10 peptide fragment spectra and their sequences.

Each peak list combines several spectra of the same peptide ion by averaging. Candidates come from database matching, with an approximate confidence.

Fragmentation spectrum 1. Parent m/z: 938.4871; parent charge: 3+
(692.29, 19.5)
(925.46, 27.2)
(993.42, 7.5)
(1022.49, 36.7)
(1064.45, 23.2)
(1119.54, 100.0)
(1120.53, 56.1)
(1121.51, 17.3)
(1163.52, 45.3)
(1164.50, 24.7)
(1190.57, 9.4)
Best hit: VANTGGVGGDHVVPVYTAPPPEVGDAPLK 90%
Modifications: none; Calculated mass: 2812.4396 Da; Matched intensity: 88%
Peaks accounted for:
(692.29, 19.5) n/a
(925.46, 27.2) y9
(993.42, 7.5) n/a
(1022.49, 36.7) y10
(1064.45, 23.2) b12
(1119.54, 100.0) y11
(1120.53, 56.1) y11 M+1
(1121.51, 17.3) n/a
(1163.52, 45.3) b13
(1164.50, 24.7) b13 M+1
(1190.57, 9.4) y12

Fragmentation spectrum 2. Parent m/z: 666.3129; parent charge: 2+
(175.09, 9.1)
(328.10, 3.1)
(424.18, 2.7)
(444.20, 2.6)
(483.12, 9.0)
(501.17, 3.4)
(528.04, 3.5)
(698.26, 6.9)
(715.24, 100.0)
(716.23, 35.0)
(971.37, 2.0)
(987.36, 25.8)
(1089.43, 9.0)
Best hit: SGVTNSAPAEDQR 90%
Modifications: none; Calculated mass: 1330.6113 Da; Matched intensity: 86%
Peaks accounted for:
(175.09, 9.1) y1
(328.10, 3.1) b4-NH3
(424.18, 2.7) n/a
(444.20, 2.6) n/a
(483.12, 9.0) n/a
(501.17, 3.4) n/a
(528.04, 3.5) b6-H2O
(698.26, 6.9) y6-NH3
(715.24, 100.0) y6
(716.23, 35.0) y6 M+1
(971.37, 2.0) n/a
(987.36, 25.8) y9
(1089.43, 9.0) n/a

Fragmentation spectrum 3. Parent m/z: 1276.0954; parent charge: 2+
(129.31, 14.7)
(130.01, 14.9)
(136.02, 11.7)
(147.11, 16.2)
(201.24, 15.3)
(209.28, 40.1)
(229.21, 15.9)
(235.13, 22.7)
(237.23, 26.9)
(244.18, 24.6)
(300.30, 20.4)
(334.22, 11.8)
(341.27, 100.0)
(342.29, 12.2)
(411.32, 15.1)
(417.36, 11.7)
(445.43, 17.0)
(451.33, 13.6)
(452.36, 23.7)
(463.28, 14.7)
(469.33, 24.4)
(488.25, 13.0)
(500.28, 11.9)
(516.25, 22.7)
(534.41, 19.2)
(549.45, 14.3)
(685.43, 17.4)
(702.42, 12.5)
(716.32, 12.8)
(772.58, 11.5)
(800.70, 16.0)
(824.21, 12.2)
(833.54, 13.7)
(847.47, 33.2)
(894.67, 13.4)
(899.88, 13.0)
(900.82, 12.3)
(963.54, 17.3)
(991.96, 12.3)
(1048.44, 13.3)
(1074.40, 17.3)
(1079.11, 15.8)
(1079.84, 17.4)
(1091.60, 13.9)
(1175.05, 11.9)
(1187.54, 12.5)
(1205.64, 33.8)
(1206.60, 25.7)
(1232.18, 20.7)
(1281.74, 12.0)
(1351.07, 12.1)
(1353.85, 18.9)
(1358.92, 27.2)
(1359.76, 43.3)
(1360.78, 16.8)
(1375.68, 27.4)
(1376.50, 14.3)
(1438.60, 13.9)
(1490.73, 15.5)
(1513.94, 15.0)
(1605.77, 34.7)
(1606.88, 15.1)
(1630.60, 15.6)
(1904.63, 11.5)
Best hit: SFVEALDAIDN[Deamidated]GINQYDTDQPPK 90% or SFVEALDAIDNGIN[Deamidated]QYDTDQPPK 10%
The doubt is over which residue is modified.
Modifications: deamidation on N11; Calculated mass: 2550.1762 Da; Matched intensity: 45%
Peaks accounted for for the first candidate:
(129.31, 14.7) n/a
(130.01, 14.9) n/a
(136.02, 11.7) imm. Y
(147.11, 16.2) y1
(201.24, 15.3) n/a
(209.28, 40.1) n/a
(229.21, 15.9) n/a
(235.13, 22.7) b2
(237.23, 26.9) n/a
(244.18, 24.6) y2
(300.30, 20.4) n/a
(334.22, 11.8) b3
(341.27, 100.0) y3
(342.29, 12.2) n/a
(411.32, 15.1) n/a
(417.36, 11.7) n/a
(445.43, 17.0) n/a
(451.33, 13.6) y4-H2O
(452.36, 23.7) y4-NH3
(463.28, 14.7) b4
(469.33, 24.4) y4
(488.25, 13.0) n/a
(500.28, 11.9) n/a
(516.25, 22.7) b5-H2O
(534.41, 19.2) b5
(549.45, 14.3) n/a
(685.43, 17.4) y6
(702.42, 12.5) n/a
(716.32, 12.8) n/a
(772.58, 11.5) n/a
(800.70, 16.0) n/a
(824.21, 12.2) n/a
(833.54, 13.7) b8
(847.47, 33.2) n/a
(894.67, 13.4) n/a
(899.88, 13.0) n/a
(900.82, 12.3) n/a
(963.54, 17.3) y8
(991.96, 12.3) n/a
(1048.44, 13.3) n/a
(1074.40, 17.3) n/a
(1079.11, 15.8) n/a
(1079.84, 17.4) n/a
(1091.60, 13.9) y9
(1175.05, 11.9) n/a
(1187.54, 12.5) y10-H2O
(1205.64, 33.8) y10
(1206.60, 25.7) y10 M+1
(1232.18, 20.7) n/a
(1281.74, 12.0) n/a
(1351.07, 12.1) n/a
(1353.85, 18.9) n/a
(1358.92, 27.2) n/a
(1359.76, 43.3) n/a
(1360.78, 16.8) n/a
(1375.68, 27.4) y12
(1376.50, 14.3) y12 M+1
(1438.60, 13.9) n/a
(1490.73, 15.5) y13
(1513.94, 15.0) n/a
(1605.77, 34.7) y14
(1606.88, 15.1) y14 M+1
(1630.60, 15.6) n/a
(1904.63, 11.5) n/a

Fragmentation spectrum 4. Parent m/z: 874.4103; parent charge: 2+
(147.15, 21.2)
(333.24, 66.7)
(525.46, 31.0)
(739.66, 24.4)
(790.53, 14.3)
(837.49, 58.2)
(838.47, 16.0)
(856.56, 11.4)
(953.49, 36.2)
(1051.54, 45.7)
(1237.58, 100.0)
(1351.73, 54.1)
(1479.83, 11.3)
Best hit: TAPQLDAVDSSSQDWK 90%
Modifications: none; Calculated mass: 1746.8061 Da; Matched intensity: 68%
Peaks accounted for:
(147.15, 21.2) y1
(333.24, 66.7) y2
(525.46, 31.0) n/a
(739.66, 24.4) y13^2
(790.53, 14.3) n/a
(837.49, 58.2) y7
(838.47, 16.0) y7 M+1
(856.56, 11.4) n/a
(953.49, 36.2) n/a
(1051.54, 45.7) y9
(1237.58, 100.0) y11
(1351.73, 54.1) n/a
(1479.83, 11.3) n/a

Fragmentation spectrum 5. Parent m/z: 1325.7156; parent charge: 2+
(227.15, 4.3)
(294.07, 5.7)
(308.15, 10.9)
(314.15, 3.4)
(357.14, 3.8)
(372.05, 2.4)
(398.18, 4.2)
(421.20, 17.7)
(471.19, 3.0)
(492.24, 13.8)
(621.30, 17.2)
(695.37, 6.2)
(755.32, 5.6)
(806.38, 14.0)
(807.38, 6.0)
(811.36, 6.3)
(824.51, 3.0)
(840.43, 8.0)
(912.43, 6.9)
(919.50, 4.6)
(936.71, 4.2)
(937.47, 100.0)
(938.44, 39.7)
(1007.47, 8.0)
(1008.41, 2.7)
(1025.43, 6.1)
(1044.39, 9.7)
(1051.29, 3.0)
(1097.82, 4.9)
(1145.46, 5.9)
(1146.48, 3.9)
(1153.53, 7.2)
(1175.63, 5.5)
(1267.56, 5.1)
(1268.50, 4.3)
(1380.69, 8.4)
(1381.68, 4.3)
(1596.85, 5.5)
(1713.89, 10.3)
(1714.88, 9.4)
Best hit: VGHIFEQTLQNLSFVPPLLAEGQL 90%
Modifications: none; Calculated mass: 2649.4166 Da; Matched intensity: 61%; From protein: Glutamyl-tRNA(Gln) amidotransferase subunit A, chloroplastic/mitochondrial (GATA, B6U151); Residues: 520-543
Peaks accounted for:
(227.15, 4.3) n/a
(294.07, 5.7) b3
(308.15, 10.9) n/a
(314.15, 3.4) n/a
(357.14, 3.8) n/a
(372.05, 2.4) n/a
(398.18, 4.2) n/a
(421.20, 17.7) n/a
(471.19, 3.0) n/a
(492.24, 13.8) n/a
(621.30, 17.2) n/a
(695.37, 6.2) n/a
(755.32, 5.6) n/a
(806.38, 14.0) n/a
(807.38, 6.0) n/a
(811.36, 6.3) b7
(824.51, 3.0) n/a
(840.43, 8.0) y8
(912.43, 6.9) b8
(919.50, 4.6) y9-H2O
(936.71, 4.2) n/a
(937.47, 100.0) y9
(938.44, 39.7) y9 M+1
(1007.47, 8.0) b9-H2O
(1008.41, 2.7) n/a
(1025.43, 6.1) b9
(1044.39, 9.7) n/a
(1051.29, 3.0) n/a
(1097.82, 4.9) n/a
(1145.46, 5.9) n/a
(1146.48, 3.9) n/a
(1153.53, 7.2) b10
(1175.63, 5.5) n/a
(1267.56, 5.1) b11
(1268.50, 4.3) b11 M+1
(1380.69, 8.4) b12
(1381.68, 4.3) b12 M+1
(1596.85, 5.5) b14-H2O
(1713.89, 10.3) b15
(1714.88, 9.4) b15 M+1

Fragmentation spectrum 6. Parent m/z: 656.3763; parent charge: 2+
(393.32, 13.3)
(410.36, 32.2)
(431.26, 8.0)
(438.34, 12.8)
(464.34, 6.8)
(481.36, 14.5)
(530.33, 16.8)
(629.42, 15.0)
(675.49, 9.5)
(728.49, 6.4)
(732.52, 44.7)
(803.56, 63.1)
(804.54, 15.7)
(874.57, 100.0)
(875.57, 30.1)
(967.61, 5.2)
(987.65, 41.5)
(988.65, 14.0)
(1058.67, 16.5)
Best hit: VGPALAAGC[Carbamidomethyl]AVVVK 99%
Modifications: carbamidomethylation on C9; Calculated mass: 1310.7380 Da; Matched intensity: 86%
Peaks accounted for:
(393.32, 13.3) n/a
(410.36, 32.2) a5
(431.26, 8.0) n/a
(438.34, 12.8) b5
(464.34, 6.8) n/a
(481.36, 14.5) a6
(530.33, 16.8) n/a
(629.42, 15.0) n/a
(675.49, 9.5) y6
(728.49, 6.4) n/a
(732.52, 44.7) y7
(803.56, 63.1) y8
(804.54, 15.7) y8 M+1
(874.57, 100.0) y9
(875.57, 30.1) y9 M+1
(967.61, 5.2) b11
(987.65, 41.5) y10
(988.65, 14.0) y10 M+1
(1058.67, 16.5) y11

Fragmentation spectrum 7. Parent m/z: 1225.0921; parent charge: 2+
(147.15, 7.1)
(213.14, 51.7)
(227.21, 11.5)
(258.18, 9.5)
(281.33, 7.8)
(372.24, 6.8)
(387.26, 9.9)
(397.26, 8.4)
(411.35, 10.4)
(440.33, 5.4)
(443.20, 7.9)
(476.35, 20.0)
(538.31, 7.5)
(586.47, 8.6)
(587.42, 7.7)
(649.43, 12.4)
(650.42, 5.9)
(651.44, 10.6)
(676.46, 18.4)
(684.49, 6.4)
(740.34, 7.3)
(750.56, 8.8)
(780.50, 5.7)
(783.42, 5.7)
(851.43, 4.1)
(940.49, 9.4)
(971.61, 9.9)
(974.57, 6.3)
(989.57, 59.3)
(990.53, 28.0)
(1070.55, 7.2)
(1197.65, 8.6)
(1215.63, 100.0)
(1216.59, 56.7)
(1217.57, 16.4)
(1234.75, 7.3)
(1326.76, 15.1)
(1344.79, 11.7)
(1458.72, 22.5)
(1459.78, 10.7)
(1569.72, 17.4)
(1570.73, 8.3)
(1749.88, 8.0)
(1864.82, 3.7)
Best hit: VIIIFNYQNEPEPTDEAAEEK 99%
Modifications: none; Calculated mass: 2448.1697 Da; Matched intensity: 67%
Peaks accounted for:
(147.15, 7.1) y1
(213.14, 51.7) b2
(227.21, 11.5) n/a
(258.18, 9.5) y2-H2O
(281.33, 7.8) n/a
(372.24, 6.8) n/a
(387.26, 9.9) y3-H2O
(397.26, 8.4) n/a
(411.35, 10.4) a4
(440.33, 5.4) n/a
(443.20, 7.9) n/a
(476.35, 20.0) y4
(538.31, 7.5) n/a
(586.47, 8.6) b5
(587.42, 7.7) n/a
(649.43, 12.4) n/a
(650.42, 5.9) n/a
(651.44, 10.6) n/a
(676.46, 18.4) y6
(684.49, 6.4) n/a
(740.34, 7.3) n/a
(750.56, 8.8) n/a
(780.50, 5.7) n/a
(783.42, 5.7) n/a
(851.43, 4.1) n/a
(940.49, 9.4) n/a
(971.61, 9.9) y9-H2O
(974.57, 6.3) b8-NH3
(989.57, 59.3) y9
(990.53, 28.0) y9 M+1
(1070.55, 7.2) n/a
(1197.65, 8.6) y11-H2O
(1215.63, 100.0) y11
(1216.59, 56.7) n/a
(1217.57, 16.4) n/a
(1234.75, 7.3) b10
(1326.76, 15.1) y12-H2O
(1344.79, 11.7) y12
(1458.72, 22.5) y13
(1459.78, 10.7) y13 M+1
(1569.72, 17.4) y14-NH3
(1570.73, 8.3) y14-NH3 M+1
(1749.88, 8.0) y15
(1864.82, 3.7) n/a

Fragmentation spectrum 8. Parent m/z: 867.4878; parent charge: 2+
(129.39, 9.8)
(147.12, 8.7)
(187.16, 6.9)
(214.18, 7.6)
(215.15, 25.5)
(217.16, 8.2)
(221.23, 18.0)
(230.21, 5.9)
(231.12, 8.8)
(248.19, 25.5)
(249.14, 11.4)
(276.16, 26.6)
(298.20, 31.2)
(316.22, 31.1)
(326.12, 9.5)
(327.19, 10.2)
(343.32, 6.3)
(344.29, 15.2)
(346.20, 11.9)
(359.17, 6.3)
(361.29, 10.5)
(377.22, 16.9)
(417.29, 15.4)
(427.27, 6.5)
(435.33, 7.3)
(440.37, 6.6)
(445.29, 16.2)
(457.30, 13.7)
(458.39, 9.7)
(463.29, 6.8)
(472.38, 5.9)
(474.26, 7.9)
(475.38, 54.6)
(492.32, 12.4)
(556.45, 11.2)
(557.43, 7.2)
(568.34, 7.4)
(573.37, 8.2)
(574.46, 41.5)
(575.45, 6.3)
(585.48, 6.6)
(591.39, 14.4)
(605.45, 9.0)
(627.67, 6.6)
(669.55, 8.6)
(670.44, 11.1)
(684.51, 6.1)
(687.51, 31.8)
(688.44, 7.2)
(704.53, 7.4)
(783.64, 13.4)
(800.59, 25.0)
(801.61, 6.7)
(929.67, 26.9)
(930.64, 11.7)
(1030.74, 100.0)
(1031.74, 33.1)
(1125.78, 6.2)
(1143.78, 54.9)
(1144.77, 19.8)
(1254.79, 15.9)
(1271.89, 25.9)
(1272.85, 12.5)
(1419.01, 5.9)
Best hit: VDTFQITELLVNITK 99%
Modifications: none; Calculated mass: 1732.9611 Da; Matched intensity: 77%
Peaks accounted for:
(129.39, 9.8) n/a
(147.12, 8.7) y1
(187.16, 6.9) a2
(214.18, 7.6) n/a
(215.15, 25.5) b2
(217.16, 8.2) n/a
(221.23, 18.0) n/a
(230.21, 5.9) y2-H2O
(231.12, 8.8) y2-NH3
(248.19, 25.5) y2
(249.14, 11.4) n/a
(276.16, 26.6) n/a
(298.20, 31.2) b3-H2O
(316.22, 31.1) b3
(326.12, 9.5) n/a
(327.19, 10.2) n/a
(343.32, 6.3) y3-H2O
(344.29, 15.2) y3-NH3
(346.20, 11.9) n/a
(359.17, 6.3) n/a
(361.29, 10.5) y3
(377.22, 16.9) n/a
(417.29, 15.4) n/a
(427.27, 6.5) n/a
(435.33, 7.3) a4
(440.37, 6.6) n/a
(445.29, 16.2) b4-H2O
(457.30, 13.7) y4-H2O
(458.39, 9.7) n/a
(463.29, 6.8) b4
(472.38, 5.9) n/a
(474.26, 7.9) n/a
(475.38, 54.6) y4
(492.32, 12.4) n/a
(556.45, 11.2) y5-H2O
(557.43, 7.2) n/a
(568.34, 7.4) n/a
(573.37, 8.2) b5-H2O
(574.46, 41.5) y5
(575.45, 6.3) y5 M+1
(585.48, 6.6) n/a
(591.39, 14.4) b5
(605.45, 9.0) n/a
(627.67, 6.6) y11-H2O^2
(669.55, 8.6) y6-H2O
(670.44, 11.1) y6-NH3
(684.51, 6.1) n/a
(687.51, 31.8) y6
(688.44, 7.2) y6 M+1
(704.53, 7.4) b6
(783.64, 13.4) y7-NH3
(800.59, 25.0) y7
(801.61, 6.7) y7 M+1
(929.67, 26.9) y8
(930.64, 11.7) y8 M+1
(1030.74, 100.0) y9
(1031.74, 33.1) y9 M+1
(1125.78, 6.2) y10-H2O
(1143.78, 54.9) y10
(1144.77, 19.8) y10 M+1
(1254.79, 15.9) y11-NH3
(1271.89, 25.9) y11
(1272.85, 12.5) y11 M+1
(1419.01, 5.9) y12

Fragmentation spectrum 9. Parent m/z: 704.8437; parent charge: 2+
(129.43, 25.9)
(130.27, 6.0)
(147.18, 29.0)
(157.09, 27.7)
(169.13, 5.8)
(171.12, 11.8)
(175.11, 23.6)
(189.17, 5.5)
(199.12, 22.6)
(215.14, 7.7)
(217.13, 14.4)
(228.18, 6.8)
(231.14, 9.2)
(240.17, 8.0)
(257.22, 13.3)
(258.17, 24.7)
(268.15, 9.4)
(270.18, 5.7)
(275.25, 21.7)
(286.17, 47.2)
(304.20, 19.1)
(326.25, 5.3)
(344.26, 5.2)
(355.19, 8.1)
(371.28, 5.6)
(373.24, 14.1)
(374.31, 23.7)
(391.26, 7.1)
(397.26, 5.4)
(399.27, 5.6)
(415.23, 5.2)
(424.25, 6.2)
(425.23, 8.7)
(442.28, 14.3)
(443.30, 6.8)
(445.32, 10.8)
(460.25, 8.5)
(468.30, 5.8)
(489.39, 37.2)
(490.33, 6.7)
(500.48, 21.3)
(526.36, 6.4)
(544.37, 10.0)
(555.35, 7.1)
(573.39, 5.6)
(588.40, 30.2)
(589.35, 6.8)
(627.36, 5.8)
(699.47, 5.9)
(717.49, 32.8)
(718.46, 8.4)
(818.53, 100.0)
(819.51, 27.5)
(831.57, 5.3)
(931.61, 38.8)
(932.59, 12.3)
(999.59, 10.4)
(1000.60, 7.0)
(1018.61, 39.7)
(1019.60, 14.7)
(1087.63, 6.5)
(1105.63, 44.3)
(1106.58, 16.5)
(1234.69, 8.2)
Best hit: SSESSLTEVDVQK 99%
Modifications: none; Calculated mass: 1407.6729 Da; Matched intensity: 71%
Peaks accounted for:
(129.43, 25.9) n/a
(130.27, 6.0) n/a
(147.18, 29.0) y1 or a2
(157.09, 27.7) b2-H2O
(169.13, 5.8) n/a
(171.12, 11.8) n/a
(175.11, 23.6) b2
(189.17, 5.5) n/a
(199.12, 22.6) n/a
(215.14, 7.7) n/a
(217.13, 14.4) n/a
(228.18, 6.8) n/a
(231.14, 9.2) n/a
(240.17, 8.0) n/a
(257.22, 13.3) y2-H2O
(258.17, 24.7) y2-NH3
(268.15, 9.4) n/a
(270.18, 5.7) n/a
(275.25, 21.7) y2
(286.17, 47.2) b3-H2O
(304.20, 19.1) b3
(326.25, 5.3) n/a
(344.26, 5.2) n/a
(355.19, 8.1) n/a
(371.28, 5.6) n/a
(373.24, 14.1) b4-H2O
(374.31, 23.7) y3
(391.26, 7.1) b4
(397.26, 5.4) n/a
(399.27, 5.6) n/a
(415.23, 5.2) n/a
(424.25, 6.2) n/a
(425.23, 8.7) n/a
(442.28, 14.3) n/a
(443.30, 6.8) n/a
(445.32, 10.8) n/a
(460.25, 8.5) b5-H2O
(468.30, 5.8) n/a
(489.39, 37.2) y4
(490.33, 6.7) y4 M+1
(500.48, 21.3) n/a
(526.36, 6.4) n/a
(544.37, 10.0) y10-H2O^2
(555.35, 7.1) n/a
(573.39, 5.6) b6-H2O
(588.40, 30.2) y5
(589.35, 6.8) y5 M+1
(627.36, 5.8) n/a
(699.47, 5.9) y6-H2O
(717.49, 32.8) y6
(718.46, 8.4) y6 M+1
(818.53, 100.0) y7
(819.51, 27.5) y7 M+1
(831.57, 5.3) n/a
(931.61, 38.8) y8
(932.59, 12.3) y8 M+1
(999.59, 10.4) n/a
(1000.60, 7.0) n/a
(1018.61, 39.7) y9
(1019.60, 14.7) y9 M+1
(1087.63, 6.5) y10-H2O
(1105.63, 44.3) y10
(1106.58, 16.5) y10 M+1
(1234.69, 8.2) y11

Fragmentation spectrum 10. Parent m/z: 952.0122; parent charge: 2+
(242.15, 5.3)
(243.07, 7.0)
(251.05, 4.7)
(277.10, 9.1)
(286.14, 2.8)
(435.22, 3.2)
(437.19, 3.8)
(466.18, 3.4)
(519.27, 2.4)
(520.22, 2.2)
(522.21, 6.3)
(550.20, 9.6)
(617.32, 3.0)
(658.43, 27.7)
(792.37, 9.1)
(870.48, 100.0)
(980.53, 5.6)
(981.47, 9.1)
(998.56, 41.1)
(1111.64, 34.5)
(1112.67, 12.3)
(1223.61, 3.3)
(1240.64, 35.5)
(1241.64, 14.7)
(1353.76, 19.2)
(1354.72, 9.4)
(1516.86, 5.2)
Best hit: SALDYLELQPDLSALVR 90%
Modifications: none; Calculated mass: 1902.0098 Da; Matched intensity: 87%
Peaks accounted for:
(242.15, 5.3) n/a
(243.07, 7.0) n/a
(251.05, 4.7) n/a
(277.10, 9.1) n/a
(286.14, 2.8) n/a
(435.22, 3.2) n/a
(437.19, 3.8) n/a
(466.18, 3.4) n/a
(519.27, 2.4) n/a
(520.22, 2.2) n/a
(522.21, 6.3) a5
(550.20, 9.6) b5
(617.32, 3.0) n/a
(658.43, 27.7) y6
(792.37, 9.1) b7
(870.48, 100.0) y8
(980.53, 5.6) y9-H2O
(981.47, 9.1) y9-NH3
(998.56, 41.1) y9
(1111.64, 34.5) y10
(1112.67, 12.3) y10 M+1
(1223.61, 3.3) y11-NH3
(1240.64, 35.5) y11
(1241.64, 14.7) y11 M+1
(1353.76, 19.2) y12
(1354.72, 9.4) y12 M+1
(1516.86, 5.2) n/a

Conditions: The material is from Zea mays. Fragmentation mode: HCD. The fragment scans are low resolution (about ±0.5 m/z).